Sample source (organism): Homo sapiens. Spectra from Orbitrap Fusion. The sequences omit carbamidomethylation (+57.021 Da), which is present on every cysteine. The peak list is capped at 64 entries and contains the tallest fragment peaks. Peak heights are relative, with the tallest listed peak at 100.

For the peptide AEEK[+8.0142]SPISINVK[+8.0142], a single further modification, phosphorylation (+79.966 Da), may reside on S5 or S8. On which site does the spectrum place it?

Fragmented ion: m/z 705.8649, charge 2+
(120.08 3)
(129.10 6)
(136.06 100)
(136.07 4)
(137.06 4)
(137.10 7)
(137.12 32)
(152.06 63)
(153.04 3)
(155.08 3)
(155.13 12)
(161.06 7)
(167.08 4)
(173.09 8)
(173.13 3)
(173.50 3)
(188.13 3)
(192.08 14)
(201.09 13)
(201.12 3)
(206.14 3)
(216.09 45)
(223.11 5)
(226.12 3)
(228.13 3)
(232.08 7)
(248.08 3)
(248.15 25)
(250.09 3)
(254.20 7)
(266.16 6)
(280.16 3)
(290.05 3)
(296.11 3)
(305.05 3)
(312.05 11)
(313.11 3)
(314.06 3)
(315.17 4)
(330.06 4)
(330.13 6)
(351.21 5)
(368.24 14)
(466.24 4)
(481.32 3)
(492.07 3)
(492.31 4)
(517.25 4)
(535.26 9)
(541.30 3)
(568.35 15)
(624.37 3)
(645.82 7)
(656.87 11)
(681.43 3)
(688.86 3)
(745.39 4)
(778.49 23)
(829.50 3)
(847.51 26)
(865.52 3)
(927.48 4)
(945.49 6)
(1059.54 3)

The site is S5: AEEK[+8.0142]S[+79.9663]PISINVK[+8.0142]. y5 at 568.35, y6 at 681.43 and y7 at 778.49 will fit S5 but will not fit S8.

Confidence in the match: firm
Ions assigned:
- 137.12: y1-H2O
- 155.13: y1
- 173.09: a2
- 201.09: b2
- 254.20: y2
- 315.17: internal SIN
- 330.13: b3
- 351.21: y3-NH3
- 368.24: y3
- 466.24: b4
- 481.32: y4
- 492.31: y9-H3PO4++
- 535.26: b5-H3PO4
- 541.30: y9++
- 568.35: y5
- 624.37: internal PISINV
- 656.87: parent-H3PO4++
- 681.43: y6
- 745.39: b7-H3PO4
- 778.49: y7
- 847.51: y8-H3PO4
- 927.48: y8-H2O
- 945.49: y8
- 1059.54: b10-H3PO4